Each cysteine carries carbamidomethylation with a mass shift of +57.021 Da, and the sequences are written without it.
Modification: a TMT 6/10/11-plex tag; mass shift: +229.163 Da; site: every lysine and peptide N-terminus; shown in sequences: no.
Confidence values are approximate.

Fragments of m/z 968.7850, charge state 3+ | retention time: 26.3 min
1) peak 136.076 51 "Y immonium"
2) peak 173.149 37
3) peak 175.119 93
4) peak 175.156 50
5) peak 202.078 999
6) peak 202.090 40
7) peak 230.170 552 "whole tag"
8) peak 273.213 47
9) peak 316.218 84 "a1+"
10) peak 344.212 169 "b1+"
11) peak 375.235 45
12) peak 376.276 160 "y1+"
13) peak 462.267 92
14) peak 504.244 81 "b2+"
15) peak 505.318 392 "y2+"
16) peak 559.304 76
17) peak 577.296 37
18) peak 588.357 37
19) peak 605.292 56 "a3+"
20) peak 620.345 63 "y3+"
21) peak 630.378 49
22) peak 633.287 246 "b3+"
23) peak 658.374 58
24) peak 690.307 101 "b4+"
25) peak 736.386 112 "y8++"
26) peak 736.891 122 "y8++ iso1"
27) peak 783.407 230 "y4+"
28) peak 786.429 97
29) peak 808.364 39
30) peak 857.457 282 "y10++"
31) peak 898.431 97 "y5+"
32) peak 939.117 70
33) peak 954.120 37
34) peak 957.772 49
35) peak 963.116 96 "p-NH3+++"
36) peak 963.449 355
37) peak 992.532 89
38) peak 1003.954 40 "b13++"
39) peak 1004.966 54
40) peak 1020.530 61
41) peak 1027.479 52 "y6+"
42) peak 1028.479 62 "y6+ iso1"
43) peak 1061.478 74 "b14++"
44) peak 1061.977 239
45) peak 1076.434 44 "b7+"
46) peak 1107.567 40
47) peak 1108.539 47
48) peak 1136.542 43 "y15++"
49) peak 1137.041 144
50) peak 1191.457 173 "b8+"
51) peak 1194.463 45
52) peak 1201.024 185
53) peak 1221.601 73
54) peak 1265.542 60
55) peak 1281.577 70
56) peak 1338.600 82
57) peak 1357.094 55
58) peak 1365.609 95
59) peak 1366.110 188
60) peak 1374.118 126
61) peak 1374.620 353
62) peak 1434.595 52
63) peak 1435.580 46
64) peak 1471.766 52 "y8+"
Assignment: NCEGPCEDLESKEDYDEK (99%)
Mods: only the fixed ones
Elemental formula: C112[13C]12H193N26[15N]3O46S2
Theoretical neutral mass: 2903.3410 Da
Precursor mass error: -2.7 ppm
Explained intensity: 44%
Precursor neutral mass: 2903.333 Da
Stretches of unproven order: P5-E7, L9-E10, S11-K12

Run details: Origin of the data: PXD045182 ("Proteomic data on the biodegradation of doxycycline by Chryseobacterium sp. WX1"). The sample derives from Chryseobacterium sp. P567. Digest: trypsin. Precursors were fragmented using HCD; instrument: Orbitrap Exploris 480.